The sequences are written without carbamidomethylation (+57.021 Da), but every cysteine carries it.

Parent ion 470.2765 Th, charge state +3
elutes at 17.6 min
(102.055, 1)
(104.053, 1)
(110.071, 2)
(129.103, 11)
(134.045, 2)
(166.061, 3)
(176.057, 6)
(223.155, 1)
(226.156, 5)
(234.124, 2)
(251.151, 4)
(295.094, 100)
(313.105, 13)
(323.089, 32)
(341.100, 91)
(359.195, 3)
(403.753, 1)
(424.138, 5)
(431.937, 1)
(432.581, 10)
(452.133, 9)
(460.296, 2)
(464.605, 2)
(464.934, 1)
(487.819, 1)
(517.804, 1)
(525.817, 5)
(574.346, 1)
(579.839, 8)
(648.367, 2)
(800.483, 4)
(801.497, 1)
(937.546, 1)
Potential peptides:
1) IHAKRVTIMPKD (90%)
Modifications: none | Error: +4.0 ppm | Intensity explained: 13%
Ions assigned: 134.05 is y_1; 359.20 is y_3; 579.84 is y_10^2; 648.37 is y_11^2; 432.58 is y_11^3; 251.15 is b_2; 403.75 is b_7^2; 460.30 is b_8^2; 525.82 is b_9^2; 574.35 is b_10^2; 223.16 is a_2; 464.61 is parent-17^3; 104.05 is imm(M); 110.07 is imm(H)

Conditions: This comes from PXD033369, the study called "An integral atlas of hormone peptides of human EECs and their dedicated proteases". Source species: Homo sapiens. Sample conditions: genotype: wild type. No protease digestion was performed before the peptides were measured. Run on Orbitrap Exploris 480.